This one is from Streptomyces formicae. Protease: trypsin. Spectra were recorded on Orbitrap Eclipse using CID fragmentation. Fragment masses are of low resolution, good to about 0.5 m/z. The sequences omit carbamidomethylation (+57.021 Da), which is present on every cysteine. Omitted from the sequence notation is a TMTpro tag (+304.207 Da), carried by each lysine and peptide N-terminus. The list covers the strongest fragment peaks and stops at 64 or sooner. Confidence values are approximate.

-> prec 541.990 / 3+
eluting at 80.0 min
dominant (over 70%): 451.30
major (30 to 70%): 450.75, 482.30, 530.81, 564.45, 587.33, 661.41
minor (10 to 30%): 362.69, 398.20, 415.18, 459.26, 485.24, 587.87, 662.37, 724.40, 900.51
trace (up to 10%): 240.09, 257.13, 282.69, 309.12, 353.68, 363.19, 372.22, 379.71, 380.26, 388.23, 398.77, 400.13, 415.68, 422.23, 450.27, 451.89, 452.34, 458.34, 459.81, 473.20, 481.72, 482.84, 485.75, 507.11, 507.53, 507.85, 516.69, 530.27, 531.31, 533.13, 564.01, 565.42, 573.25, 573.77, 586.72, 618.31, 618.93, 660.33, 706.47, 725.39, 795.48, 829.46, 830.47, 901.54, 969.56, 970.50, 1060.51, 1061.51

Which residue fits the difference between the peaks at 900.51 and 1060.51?
Gap 160.00: cysteine (C) with carbamidomethylation, residue mass 160.03.

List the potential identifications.
* GWIPAACLK (99%)

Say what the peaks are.
362.69: y3^2
379.71: b4^2
398.20: y4^2
415.18: b5^2
450.75: b6^2
451.30: y1
482.30: y6^2
530.81: b7^2
564.45: y2
565.42: y2 M+1
587.33: b8^2
661.41: b3
662.37: b3 M+1
724.40: y3
725.39: y3 M+1
795.48: y4
829.46: b5
830.47: b5 M+1
900.51: b6
901.54: b6 M+1
1060.51: b7
1061.51: b7 M+1

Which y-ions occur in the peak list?
y1, y2, y3, y4 and y6.